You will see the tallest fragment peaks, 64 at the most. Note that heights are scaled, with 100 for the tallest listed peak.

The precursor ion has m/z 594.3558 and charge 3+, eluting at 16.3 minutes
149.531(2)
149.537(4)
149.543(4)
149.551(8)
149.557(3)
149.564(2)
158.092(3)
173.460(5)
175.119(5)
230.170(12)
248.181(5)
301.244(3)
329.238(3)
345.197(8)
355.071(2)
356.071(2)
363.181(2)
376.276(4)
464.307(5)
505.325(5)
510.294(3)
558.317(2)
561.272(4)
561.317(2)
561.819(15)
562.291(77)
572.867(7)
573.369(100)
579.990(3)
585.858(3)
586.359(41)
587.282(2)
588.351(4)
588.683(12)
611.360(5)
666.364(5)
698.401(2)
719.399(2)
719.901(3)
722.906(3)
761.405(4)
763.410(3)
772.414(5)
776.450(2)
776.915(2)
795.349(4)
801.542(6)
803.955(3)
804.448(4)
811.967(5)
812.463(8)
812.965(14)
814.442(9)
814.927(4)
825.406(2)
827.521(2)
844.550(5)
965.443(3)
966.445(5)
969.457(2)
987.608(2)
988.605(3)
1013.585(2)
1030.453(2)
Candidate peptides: {"[TMT6plex]-RGDVDEFK[TMT6plex]K[TMT6plex]": "fairly confident"}
Chemical formula: C71[13C]12H136N17[15N]3O22
Bond coverage: 4 of 8
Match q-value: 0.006
Source protein: Protein FAM118B (FAM118B, Q9BPY3)
Residues: 280-288
Species: Homo sapiens
Annotation:
149.531(2) [?]
149.537(4) [?]
149.543(4) [?]
149.551(8) [?]
149.557(3) [?]
149.564(2) [?]
158.092(3) [?]
173.460(5) [?]
175.119(5) [?]
230.170(12) [cleaved tag]
248.181(5) [?]
301.244(3) [?]
329.238(3) [?]
345.197(8) [?]
355.071(2) [?]
356.071(2) [?]
363.181(2) [?]
376.276(4) [y1]
464.307(5) [?]
505.325(5) [y4^2]
510.294(3) [?]
558.317(2) [b3]
561.272(4) [?]
561.317(2) [?]
561.819(15) [?]
562.291(77) [?]
572.867(7) [?]
573.369(100) [?]
579.990(3) [?]
585.858(3) [?]
586.359(41) [?]
587.282(2) [?]
588.351(4) [prec-H2O^3]
588.683(12) [prec-NH3^3]
611.360(5) [?]
666.364(5) [?]
698.401(2) [y8^2]
719.399(2) [?]
719.901(3) [?]
722.906(3) [?]
761.405(4) [?]
763.410(3) [?]
772.414(5) [b5]
776.450(2) [?]
776.915(2) [?]
795.349(4) [?]
801.542(6) [?]
803.955(3) [?]
804.448(4) [?]
811.967(5) [?]
812.463(8) [?]
812.965(14) [?]
814.442(9) [?]
814.927(4) [?]
825.406(2) [?]
827.521(2) [?]
844.550(5) [?]
965.443(3) [?]
966.445(5) [?]
969.457(2) [?]
987.608(2) [?]
988.605(3) [?]
1013.585(2) [?]
1030.453(2) [?]

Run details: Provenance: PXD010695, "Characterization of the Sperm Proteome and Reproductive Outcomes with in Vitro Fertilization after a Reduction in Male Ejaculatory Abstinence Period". Species of origin: Homo sapiens. Sample details: material: sperm from semen; clinical group: normal. Protease for the digest: trypsin. Setup: Orbitrap Fusion, HCD.